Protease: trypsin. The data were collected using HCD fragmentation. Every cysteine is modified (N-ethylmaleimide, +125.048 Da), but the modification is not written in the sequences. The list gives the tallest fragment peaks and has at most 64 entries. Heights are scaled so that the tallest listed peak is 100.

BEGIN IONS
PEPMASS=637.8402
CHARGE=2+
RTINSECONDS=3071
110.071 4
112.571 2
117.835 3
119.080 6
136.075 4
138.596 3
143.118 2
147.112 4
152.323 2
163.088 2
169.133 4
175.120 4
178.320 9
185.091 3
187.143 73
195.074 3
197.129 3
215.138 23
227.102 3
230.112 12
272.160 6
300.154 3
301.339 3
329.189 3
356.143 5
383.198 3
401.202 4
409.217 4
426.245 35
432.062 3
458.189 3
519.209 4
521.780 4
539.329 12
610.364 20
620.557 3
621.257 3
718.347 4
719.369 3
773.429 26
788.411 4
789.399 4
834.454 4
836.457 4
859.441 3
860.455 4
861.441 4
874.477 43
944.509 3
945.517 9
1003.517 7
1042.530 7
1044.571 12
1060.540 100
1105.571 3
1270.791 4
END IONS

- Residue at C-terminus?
  R = arginine.

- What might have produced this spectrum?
  TLGETYALPGPR - 0.99

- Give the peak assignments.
  imm Y (136.08) | y1 (175.12) | a2 (187.14) | b2-H2O (197.13) | b2 (215.14) | b3 (272.16) | internal LGE (300.15) | y3 (329.19) | b4 (401.20) | y4-NH3 (409.22) | y4 (426.25) | y5 (539.33) | y6 (610.36) | y7 (773.43) | y8 (874.48) | y10-H2O (1042.53) | y10 (1060.54)

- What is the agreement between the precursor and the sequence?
  Calculated m/z 637.8406 implies an error of -0.6 ppm.

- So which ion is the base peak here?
  The ion observed at m/z 1060.540 is y10. It represents the last 10 residues (GETYALPGPR), charge 1+.

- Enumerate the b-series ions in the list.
  b2, b3 and b4.

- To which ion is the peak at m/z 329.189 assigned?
  mz=329.189; ion=y3; description=the last 3 residues (GPR), charge 1+